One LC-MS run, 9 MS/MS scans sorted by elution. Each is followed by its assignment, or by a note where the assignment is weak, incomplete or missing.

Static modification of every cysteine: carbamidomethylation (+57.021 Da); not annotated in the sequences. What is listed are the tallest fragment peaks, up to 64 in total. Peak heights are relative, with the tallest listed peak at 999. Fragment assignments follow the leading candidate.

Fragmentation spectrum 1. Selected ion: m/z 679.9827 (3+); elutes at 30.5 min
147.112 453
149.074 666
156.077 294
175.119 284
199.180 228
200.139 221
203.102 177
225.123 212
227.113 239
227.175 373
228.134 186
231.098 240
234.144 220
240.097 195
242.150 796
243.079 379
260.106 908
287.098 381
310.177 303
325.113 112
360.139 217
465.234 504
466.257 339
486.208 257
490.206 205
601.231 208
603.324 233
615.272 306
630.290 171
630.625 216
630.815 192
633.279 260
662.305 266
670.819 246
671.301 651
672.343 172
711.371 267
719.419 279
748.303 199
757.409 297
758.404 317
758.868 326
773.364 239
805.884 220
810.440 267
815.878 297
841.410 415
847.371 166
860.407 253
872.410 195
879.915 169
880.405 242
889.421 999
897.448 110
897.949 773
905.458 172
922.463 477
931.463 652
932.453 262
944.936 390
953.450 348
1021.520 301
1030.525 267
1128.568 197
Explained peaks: 147.112 = y1 +K; 310.177 = y2 +Y; 466.257 = y4 +GV; 603.324 = y5 +H; 931.463 = y8 +AQE; 1030.525 = y9 +V; 815.878 = y14^2; 889.421 = y15^2 +F; 953.450 = y16^2 +Q; 260.106 = b2 +MQ; 225.123 = y4-NH3^2; 880.405 = y15-H2O^2; 944.936 = y16-NH3^2; 243.079 = b2-NH3; 486.208 = internal SHNF
Ranked matches:
* MQFDSHNFVAQEHGVYK as its M+1 isotope: near certain
Modified residues: none
Chemical formula: C91H129N25O27S
Cleavages seen: 9 of 16
Measured neutral mass: 2036.926 Da (M+1 peak)

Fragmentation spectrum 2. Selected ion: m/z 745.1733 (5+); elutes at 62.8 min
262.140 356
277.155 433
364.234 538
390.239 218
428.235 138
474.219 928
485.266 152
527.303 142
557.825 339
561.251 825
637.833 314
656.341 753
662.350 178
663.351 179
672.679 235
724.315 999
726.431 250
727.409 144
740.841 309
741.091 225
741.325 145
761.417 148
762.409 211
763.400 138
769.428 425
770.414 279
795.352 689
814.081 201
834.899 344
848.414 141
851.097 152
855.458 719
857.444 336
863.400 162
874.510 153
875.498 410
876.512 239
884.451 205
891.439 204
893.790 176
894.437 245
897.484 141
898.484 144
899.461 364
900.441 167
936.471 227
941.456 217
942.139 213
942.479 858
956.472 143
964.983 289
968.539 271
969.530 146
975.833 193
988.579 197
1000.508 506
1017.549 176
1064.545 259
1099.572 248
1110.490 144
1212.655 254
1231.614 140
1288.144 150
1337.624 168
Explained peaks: 262.140 = y2 +DK; 474.219 = y4 +PD; 561.251 = y5 +S; 724.315 = y6 +Y; 795.352 = y7 +A; 1110.490 = y10 +TDV; 1337.624 = y13 +GAV; 941.456 = y26^3; 364.234 = b3 +LHI; 527.303 = b4 +Y; 656.341 = b5 +E; 769.428 = b6 +L; 897.484 = b7 +Q; 942.479 = b25^3; 277.155 = internal IY; 898.484 = b7+i
Ranked matches:
* LHIYELQGNDLNQIHELTHLGAVTDVAYSPDDK as its M+3 isotope: toss-up
* LHIYELQGNDLN(deam)QIHELTHLGAVTDVAYSPDDK as its M+2 isotope: long shot
* LHIYELQGN(deam)DLNQIHELTHLGAVTDVAYSPDDK as its M+2 isotope: long shot
The extra dalton could be deamidation or an isotope peak.
Measured neutral mass: 3720.830 Da (M+3 peak)

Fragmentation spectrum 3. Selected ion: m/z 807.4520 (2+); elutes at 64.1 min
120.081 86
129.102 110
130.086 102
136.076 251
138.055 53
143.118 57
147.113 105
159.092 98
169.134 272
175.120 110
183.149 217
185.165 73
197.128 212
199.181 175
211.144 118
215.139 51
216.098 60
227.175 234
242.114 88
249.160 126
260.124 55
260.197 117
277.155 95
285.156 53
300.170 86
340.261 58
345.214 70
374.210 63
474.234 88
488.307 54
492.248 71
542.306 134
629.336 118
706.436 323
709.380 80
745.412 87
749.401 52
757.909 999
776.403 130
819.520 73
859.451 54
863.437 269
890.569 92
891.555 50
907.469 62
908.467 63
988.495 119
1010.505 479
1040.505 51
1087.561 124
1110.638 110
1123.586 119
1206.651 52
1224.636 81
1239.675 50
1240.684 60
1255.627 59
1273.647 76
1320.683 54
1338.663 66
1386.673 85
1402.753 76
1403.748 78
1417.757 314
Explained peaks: 147.113 = y1 +K; 745.412 = y7; 859.451 = y8 +N; 988.495 = y9 +E; 1087.561 = y10 +V; 1273.647 = y11 +W; 227.175 = b2 +LL; 340.261 = b3 +L; 129.102 = y1-H2O; 130.086 = y1-NH3; 1255.627 = y11-H2O; 199.181 = a2; 159.092 = Imm-W
Ranked matches:
* LLLWVENPTAVETK as its M+1 isotope: near certain
Modified residues: none
Chemical formula: C75H121N17O22
Cleavages seen: 7 of 13
Measured neutral mass: 1612.889 Da (M+1 peak)

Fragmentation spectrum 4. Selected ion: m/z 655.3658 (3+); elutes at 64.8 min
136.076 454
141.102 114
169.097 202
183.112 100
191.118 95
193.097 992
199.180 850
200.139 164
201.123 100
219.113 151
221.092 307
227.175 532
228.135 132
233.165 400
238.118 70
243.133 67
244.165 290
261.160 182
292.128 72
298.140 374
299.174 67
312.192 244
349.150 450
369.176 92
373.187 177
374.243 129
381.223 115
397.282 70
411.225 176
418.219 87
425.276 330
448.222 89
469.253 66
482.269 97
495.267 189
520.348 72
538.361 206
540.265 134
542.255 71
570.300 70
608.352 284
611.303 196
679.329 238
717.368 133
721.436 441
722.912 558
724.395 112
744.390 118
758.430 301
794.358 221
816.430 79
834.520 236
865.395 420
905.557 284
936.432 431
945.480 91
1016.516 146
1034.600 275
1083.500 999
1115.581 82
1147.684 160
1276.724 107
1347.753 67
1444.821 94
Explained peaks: 244.165 = y2 +PK; 381.223 = y3 +H; 191.118 = y3^2; 495.267 = y4 +N; 608.352 = y5 +L; 721.436 = y6 +L; 834.520 = y7 +I; 905.557 = y8 +A; 1034.600 = y9 +E; 1147.684 = y10 +L; 1276.724 = y11 +E; 1347.753 = y12 +A; 1444.821 = y13 +P; 722.912 = y13^2; 758.430 = y14^2 +A; 221.092 = b2 +GY; 349.150 = b3 +Q; 448.222 = b4 +V; 193.097 = a2; 298.140 = internal PAE; 369.176 = internal APAE; 411.225 = internal PAEL; 540.265 = internal PAELE; 611.303 = internal PAELEA; 136.076 = Imm-Y
Ranked matches:
* GYQVAPAELEAILLNHPK as its M+1 isotope: very likely
Modified residues: none
Chemical formula: C90H143N23O26
Cleavages seen: 15 of 17
Measured neutral mass: 1963.076 Da (M+1 peak)

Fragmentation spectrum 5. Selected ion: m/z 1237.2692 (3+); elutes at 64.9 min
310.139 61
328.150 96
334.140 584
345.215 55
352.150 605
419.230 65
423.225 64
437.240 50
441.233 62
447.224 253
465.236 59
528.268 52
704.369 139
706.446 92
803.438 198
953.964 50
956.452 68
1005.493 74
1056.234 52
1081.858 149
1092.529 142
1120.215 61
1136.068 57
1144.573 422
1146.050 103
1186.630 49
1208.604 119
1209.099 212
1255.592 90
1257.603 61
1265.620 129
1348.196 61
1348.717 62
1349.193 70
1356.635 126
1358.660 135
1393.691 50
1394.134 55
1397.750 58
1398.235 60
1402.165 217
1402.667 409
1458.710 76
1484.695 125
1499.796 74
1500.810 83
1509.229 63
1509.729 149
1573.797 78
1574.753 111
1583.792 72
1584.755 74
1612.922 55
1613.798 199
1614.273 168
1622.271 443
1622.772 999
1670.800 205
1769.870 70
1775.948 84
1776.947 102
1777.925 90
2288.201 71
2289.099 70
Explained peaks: 704.369 = y8; 803.438 = y9 +V; 1005.493 = y11 +SD; 1092.529 = y12 +S; 1255.592 = y13 +Y; 1356.635 = y14 +T; 1484.695 = y15 +Q; 1670.800 = y17 +SV; 1769.870 = y18 +V; 953.964 = y19^2 +H; 1144.573 = y23^2; 1208.604 = y25^2 +GA; 1265.620 = y26^2 +N; 1358.660 = y27^2 +W; 1402.165 = y28^2 +S; 1458.710 = y29^2 +L; 1509.229 = y30^2 +T; 1622.271 = y32^2 +PE; 352.150 = b3 +SYT; 465.236 = b4 +L; 1574.753 = b15; 1136.068 = y23-NH3^2; 334.140 = b3-H2O; 447.224 = b4-H2O; 1402.667 = b13-H2O; 437.240 = a4; 310.139 = internal PET-H2O; 328.150 = internal PET; 441.233 = internal TLPE; 528.268 = internal PETLS; 1209.099 = y25^2+i; 1509.729 = y30^2+i; 1622.772 = y32^2+i
Ranked matches:
* SYTLPETLSWNGAPGNLHVSVQTYSSDVGTGAATAR as its M+2 isotope: near certain
Modified residues: none
Chemical formula: C161H247N45O56
Cleavages seen: 20 of 35
Measured neutral mass: 3708.786 Da (M+2 peak)

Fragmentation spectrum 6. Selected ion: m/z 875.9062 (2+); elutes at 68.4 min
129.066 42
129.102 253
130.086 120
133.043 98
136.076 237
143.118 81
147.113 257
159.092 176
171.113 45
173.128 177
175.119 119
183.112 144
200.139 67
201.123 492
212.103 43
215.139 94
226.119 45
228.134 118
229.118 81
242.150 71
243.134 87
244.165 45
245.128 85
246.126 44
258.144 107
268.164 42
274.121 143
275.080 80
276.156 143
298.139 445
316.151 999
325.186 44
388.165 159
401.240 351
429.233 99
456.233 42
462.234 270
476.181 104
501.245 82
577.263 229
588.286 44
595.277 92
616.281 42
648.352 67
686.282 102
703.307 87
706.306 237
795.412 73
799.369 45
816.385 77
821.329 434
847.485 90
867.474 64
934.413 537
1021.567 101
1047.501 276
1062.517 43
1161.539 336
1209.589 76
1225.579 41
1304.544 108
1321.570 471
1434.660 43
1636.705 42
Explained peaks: 147.113 = y1 +K; 276.156 = y2 +E; 462.234 = y3 +W; 577.263 = y4 +D; 706.306 = y5 +E; 821.329 = y6 +D; 934.413 = y7 +L; 1047.501 = y8 +L; 1161.539 = y9 +N; 1321.570 = y10 +C; 1434.660 = y11 +I; 1636.705 = y13 +SD; 201.123 = b2 +LS; 316.151 = b3 +D; 429.233 = b4 +I; 703.307 = b6 +CN; 816.385 = b7 +L; 129.102 = y1-H2O; 130.086 = y1-NH3; 258.144 = y2-H2O; 1304.544 = y10-NH3; 183.112 = b2-H2O; 298.139 = b3-H2O; 686.282 = b6-NH3; 799.369 = b7-NH3; 173.128 = a2; 401.240 = a4; 200.139 = internal NL-CO; 228.134 = internal NL; 229.118 = internal DI; 246.126 = internal IC-CO; 274.121 = internal IC; 275.080 = internal CN; 388.165 = internal ICN; 476.181 = internal SDIC; 133.043 = Imm-C(cam); 159.092 = Imm-W
Ranked matches:
* LSDICNLLDEDWEK as its M+1 isotope: near certain
Modified residues: only the fixed ones
Chemical formula: C75H116N18O28S
Cleavages seen: 13 of 13
Measured neutral mass: 1749.798 Da (M+1 peak)

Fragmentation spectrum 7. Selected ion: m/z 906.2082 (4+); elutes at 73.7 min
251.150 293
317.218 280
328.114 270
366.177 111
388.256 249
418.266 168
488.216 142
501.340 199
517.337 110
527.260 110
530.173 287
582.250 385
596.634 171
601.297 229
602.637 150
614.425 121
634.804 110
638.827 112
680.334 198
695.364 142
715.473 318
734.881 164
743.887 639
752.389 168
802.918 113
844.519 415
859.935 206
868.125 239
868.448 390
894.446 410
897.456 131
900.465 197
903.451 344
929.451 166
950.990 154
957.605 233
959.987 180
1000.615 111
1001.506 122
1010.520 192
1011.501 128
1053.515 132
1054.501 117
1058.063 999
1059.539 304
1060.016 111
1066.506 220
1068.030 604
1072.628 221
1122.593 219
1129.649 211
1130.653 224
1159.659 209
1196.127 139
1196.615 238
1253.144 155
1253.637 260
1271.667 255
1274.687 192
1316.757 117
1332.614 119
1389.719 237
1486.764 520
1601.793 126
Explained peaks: 317.218 = y3 +GIK; 388.256 = y4 +A; 501.340 = y5 +L; 614.425 = y6 +L; 715.473 = y7 +T; 844.519 = y8 +E; 957.605 = y9 +L; 1072.628 = y10 +D; 1159.659 = y11 +S; 1274.687 = y12 +D; 1486.764 = y14 +PD; 743.887 = y14^2; 1601.793 = y15 +D; 251.150 = b2 +LH; 366.177 = b3 +D; 582.250 = b5 +TD; 929.451 = b8 +PLH; 1066.506 = b9 +H; 638.827 = b11^2 +PL; 1389.719 = b12 +I; 695.364 = b12^2; 752.389 = b13^2 +N; 802.918 = b14^2 +T; 859.935 = b15^2 +N; 903.451 = b16^2 +S; 602.637 = b16^3; 959.987 = b17^2 +L; 1010.520 = b18^2 +T; 1068.030 = b19^2 +D; 1332.614 = b24^2; 734.881 = y14-H2O^2; 894.446 = b16-H2O^2; 950.990 = b17-H2O^2; 1001.506 = b18-H2O^2; 328.114 = internal DPD; 530.173 = internal PDDSD
Ranked matches:
* LHDTDPLHHPLINTNSLTDPDDSDLETLLAGIK as its M+1 isotope: near certain
Modified residues: none
Chemical formula: C157H250N42O56
Cleavages seen: 24 of 32
Measured neutral mass: 3620.804 Da (M+1 peak)

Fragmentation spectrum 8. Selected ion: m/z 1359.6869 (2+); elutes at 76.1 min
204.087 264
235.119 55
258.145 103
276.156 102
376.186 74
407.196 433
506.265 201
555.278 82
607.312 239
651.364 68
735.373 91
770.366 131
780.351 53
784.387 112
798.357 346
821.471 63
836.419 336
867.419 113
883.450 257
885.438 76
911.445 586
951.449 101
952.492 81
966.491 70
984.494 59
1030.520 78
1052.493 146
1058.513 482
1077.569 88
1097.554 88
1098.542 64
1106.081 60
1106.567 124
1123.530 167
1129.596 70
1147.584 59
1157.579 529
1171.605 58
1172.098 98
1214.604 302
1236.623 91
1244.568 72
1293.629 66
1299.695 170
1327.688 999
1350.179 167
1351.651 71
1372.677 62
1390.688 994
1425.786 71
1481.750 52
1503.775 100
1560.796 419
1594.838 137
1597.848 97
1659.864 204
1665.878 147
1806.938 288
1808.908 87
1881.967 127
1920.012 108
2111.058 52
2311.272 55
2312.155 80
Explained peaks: 276.156 = y2 +EK; 407.196 = y3 +M; 506.265 = y4 +V; 607.312 = y5 +T; 735.373 = y6 +Q; 836.419 = y7 +T; 951.449 = y8 +D; 1052.493 = y9 +T; 1123.530 = y10 +A; 1236.623 = y11 +L; 1293.629 = y12 +G; 1390.688 = y13 +P; 1503.775 = y14 +L; 1560.796 = y15 +G; 1659.864 = y16 +V; 1806.938 = y17 +F; 1920.012 = y18 +L; 1077.569 = y20^2 +PH; 1106.081 = y21^2 +G; 1171.605 = y22^2 +M; 376.186 = b3 +VFE; 798.357 = b7; 911.445 = b8 +L; 1058.513 = b9 +F; 1157.579 = b10 +V; 1214.604 = b11 +G; 1327.688 = b12 +L; 1481.750 = b14 +PG; 1594.838 = b15 +L; 1665.878 = b16 +A; 1881.967 = b18 +TD; 2111.058 = b20 +TQ; 1106.567 = b21^2 +T; 258.145 = y2-H2O; 1372.677 = y13-H2O; 780.351 = b7-H2O; 1097.554 = b21-H2O^2; 1147.584 = b22-NH3^2; 770.366 = a7; 883.450 = a8; 1030.520 = a9; 1299.695 = a12; 1350.179 = p-H2O^2; 235.119 = internal PH; 555.278 = internal PGLATD; 651.364 = internal PHLFVG; 1172.098 = y22^2+i
Ranked matches:
* VFEMGPHLFVGLPGLATDTQTVMEK as its M+1 isotope: near certain
Modified residues: none
Chemical formula: C123H193N29O36S2
Cleavages seen: 20 of 24
Measured neutral mass: 2717.359 Da (M+1 peak)

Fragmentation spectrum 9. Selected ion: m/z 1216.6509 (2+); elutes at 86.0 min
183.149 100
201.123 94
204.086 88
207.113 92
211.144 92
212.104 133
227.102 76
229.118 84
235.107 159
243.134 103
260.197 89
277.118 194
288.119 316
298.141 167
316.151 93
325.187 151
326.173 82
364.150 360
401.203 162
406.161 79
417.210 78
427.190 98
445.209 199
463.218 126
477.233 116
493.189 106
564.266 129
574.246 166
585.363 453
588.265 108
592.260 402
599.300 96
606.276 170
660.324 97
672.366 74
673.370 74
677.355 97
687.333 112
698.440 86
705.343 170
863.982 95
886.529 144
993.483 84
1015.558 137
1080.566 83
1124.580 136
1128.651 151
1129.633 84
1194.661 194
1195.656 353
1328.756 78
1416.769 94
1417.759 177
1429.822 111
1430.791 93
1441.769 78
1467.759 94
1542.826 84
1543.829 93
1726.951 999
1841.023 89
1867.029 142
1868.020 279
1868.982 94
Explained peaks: 260.197 = y2 +IK; 585.363 = y5 +PLD; 698.440 = y6 +L; 886.529 = y8 +ST; 1015.558 = y9 +E; 1128.651 = y10 +I; 1328.756 = y12 +TV; 1429.822 = y13 +T; 1726.951 = y16 +PEA; 863.982 = y16^2; 229.118 = b2 +EV; 316.151 = b3 +S; 463.218 = b4 +F; 592.260 = b5 +E; 705.343 = b6 +I; 298.141 = b3-H2O; 445.209 = b4-H2O; 574.246 = b5-H2O; 687.333 = b6-H2O; 201.123 = a2; 564.266 = a5; 677.355 = a6; 183.149 = internal IP-CO; 207.113 = internal SF-CO; 211.144 = internal IP; 227.102 = internal PE; 235.107 = internal SF; 243.134 = internal EI; 277.118 = internal FE; 326.173 = internal PLD; 364.150 = internal SFE; 477.233 = internal SFEI; 599.300 = internal PEATTV
Ranked matches:
* EVSFEIPEATTVIESTLPLDIK as its M+1 isotope: near certain
Modified residues: none
Chemical formula: C110H179N23O38
Cleavages seen: 13 of 21
Measured neutral mass: 2431.287 Da (M+1 peak)

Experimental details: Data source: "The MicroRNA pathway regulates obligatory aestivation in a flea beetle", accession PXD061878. The sample material stems from Psylliodes chrysocephalus. Sample details: material: whole body, adult females (pool of 4). Digest: trypsin. The mass spectrometer used was Q Exactive, with HCD as the fragmentation method.